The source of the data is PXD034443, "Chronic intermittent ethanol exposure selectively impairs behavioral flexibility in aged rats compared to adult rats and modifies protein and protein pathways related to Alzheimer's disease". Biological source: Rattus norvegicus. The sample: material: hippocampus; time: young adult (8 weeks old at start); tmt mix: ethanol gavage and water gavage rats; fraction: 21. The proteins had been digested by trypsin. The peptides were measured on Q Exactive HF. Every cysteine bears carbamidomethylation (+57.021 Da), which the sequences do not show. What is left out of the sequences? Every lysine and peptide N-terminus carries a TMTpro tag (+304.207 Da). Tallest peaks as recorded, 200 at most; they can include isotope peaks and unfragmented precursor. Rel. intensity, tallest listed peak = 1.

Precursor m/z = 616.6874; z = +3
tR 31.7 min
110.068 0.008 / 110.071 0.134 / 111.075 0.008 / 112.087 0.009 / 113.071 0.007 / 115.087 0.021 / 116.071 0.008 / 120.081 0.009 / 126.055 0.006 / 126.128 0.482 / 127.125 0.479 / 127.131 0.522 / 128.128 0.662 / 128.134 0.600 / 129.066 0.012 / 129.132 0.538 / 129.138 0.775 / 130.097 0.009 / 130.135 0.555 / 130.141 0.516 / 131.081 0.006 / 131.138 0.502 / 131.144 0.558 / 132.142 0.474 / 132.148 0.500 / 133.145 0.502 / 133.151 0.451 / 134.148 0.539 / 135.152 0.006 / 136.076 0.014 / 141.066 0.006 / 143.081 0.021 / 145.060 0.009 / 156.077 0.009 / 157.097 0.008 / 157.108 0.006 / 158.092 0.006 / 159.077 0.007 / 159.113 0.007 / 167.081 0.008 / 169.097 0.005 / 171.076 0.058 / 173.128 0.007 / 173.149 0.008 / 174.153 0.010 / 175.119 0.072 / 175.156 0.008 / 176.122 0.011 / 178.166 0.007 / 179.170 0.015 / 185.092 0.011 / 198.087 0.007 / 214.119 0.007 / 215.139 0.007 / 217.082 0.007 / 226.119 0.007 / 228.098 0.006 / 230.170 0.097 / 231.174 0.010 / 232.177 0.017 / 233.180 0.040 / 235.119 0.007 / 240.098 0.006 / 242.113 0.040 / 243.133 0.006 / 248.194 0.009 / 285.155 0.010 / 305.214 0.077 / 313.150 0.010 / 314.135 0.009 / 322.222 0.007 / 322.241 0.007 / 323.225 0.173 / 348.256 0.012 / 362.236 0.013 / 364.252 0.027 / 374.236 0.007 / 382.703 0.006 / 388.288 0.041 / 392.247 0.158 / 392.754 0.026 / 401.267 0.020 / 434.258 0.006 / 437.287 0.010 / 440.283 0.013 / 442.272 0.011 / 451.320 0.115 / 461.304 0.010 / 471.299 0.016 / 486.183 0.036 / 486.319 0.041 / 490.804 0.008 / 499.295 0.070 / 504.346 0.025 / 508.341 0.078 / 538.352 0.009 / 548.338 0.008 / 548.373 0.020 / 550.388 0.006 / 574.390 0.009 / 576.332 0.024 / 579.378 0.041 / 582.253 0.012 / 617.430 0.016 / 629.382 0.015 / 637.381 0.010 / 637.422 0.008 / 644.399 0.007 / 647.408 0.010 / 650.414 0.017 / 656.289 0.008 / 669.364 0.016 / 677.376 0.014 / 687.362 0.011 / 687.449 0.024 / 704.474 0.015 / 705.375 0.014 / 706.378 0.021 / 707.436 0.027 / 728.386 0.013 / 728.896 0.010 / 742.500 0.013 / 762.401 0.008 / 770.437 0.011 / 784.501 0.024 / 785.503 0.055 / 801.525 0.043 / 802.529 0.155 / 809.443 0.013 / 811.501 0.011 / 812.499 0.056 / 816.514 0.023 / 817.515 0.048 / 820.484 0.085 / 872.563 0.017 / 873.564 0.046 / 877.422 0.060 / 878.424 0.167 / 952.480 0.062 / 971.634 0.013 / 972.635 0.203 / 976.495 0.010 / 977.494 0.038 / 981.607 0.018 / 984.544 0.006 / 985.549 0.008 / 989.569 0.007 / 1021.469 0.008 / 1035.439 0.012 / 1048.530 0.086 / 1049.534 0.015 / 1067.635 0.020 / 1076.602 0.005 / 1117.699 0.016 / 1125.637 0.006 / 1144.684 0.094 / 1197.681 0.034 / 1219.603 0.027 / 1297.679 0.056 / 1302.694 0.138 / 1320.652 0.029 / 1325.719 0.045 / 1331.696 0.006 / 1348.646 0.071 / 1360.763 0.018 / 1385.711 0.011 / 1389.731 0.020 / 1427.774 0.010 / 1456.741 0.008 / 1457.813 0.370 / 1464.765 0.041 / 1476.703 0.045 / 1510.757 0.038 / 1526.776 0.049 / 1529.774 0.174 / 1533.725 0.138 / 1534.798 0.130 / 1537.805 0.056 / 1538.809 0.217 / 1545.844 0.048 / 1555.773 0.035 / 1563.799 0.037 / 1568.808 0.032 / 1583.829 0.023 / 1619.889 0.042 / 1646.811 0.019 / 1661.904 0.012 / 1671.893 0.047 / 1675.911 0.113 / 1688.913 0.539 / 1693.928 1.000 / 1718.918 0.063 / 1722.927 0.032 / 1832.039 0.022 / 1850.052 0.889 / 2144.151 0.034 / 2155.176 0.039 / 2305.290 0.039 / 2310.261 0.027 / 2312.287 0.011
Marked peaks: 112.087 [R-NH3 immonium] | 126.128 [reporter] | 127.125 [reporter] | 127.131 [reporter] | 128.128 [reporter] | 128.134 [reporter] | 129.132 [reporter] | 129.138 [reporter] | 130.135 [reporter] | 130.141 [reporter] | 131.138 [reporter] | 131.144 [reporter] | 132.142 [reporter] | 132.148 [reporter] | 133.145 [reporter] | 133.151 [reporter] | 134.148 [reporter] | 135.152 [reporter] | 157.108 [y1-H2O] | 158.092 [y1-NH3] | 175.119 [y1] | 176.122 [y1+i] | 305.214 [cleaved tag] | 364.252 [a1] | 392.247 [b1] | 392.754 [y4-NH3(2+)] | 401.267 [y4(2+)] | 461.304 [a2] | 486.319 [y6(2+)] | 548.338 [a3] | 576.332 [b3] | 677.376 [a4] | 687.362 [b4-H2O] | 687.449 [y3-NH3] | 704.474 [y3] | 705.375 [b4] | 762.401 [b5] | 784.501 [y4-NH3] | 801.525 [y4] | 872.563 [y5] | 877.422 [b6] | 971.634 [y6] | 976.495 [b7]
What it could be:
1. SPSEGDVAPPKR: good, 90%
Formula: C68[13C]14H136N18[15N]4O25 | Explained intensity: 55% | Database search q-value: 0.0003 | Residues whose order the peaks leave open: P2-S3, P10-K11